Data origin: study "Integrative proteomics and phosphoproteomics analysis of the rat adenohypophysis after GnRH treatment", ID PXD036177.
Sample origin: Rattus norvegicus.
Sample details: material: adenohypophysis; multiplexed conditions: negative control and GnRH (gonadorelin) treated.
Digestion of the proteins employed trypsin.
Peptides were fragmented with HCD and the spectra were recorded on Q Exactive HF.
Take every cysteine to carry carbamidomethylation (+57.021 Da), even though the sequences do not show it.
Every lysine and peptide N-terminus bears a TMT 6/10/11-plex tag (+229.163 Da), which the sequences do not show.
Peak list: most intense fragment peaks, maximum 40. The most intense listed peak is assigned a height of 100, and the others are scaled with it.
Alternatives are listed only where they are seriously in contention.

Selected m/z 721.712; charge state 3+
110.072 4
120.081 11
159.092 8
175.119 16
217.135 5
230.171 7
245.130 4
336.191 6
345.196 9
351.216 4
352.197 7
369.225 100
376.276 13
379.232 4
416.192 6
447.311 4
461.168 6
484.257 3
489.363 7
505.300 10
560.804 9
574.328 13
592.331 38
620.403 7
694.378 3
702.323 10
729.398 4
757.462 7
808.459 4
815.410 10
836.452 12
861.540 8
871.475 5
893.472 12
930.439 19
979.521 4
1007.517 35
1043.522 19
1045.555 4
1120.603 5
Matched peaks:
175.119: y1
369.225: y3
484.257: y4
702.323: y6
815.410: y7
930.439: y8
1043.522: y9
505.300: b3
592.331: b4
836.452: b6
893.472: b7
1007.517: b8
1120.603: b9
351.216: y3-H2O
352.197: y3-NH3
808.459: a6
979.521: a8
217.135: internal-PF-CO
245.130: internal-PF
416.192: internal-PFGN
120.081: immonium F
230.171: intact tag
Sequence: GAFSPFGNIIDLSMDPPR
Match probability: 99%
Could also be: none
PTMs: only the fixed ones
Chemical formula: C95[13C]4H152N23[15N]O28S
Intensity explained: 74%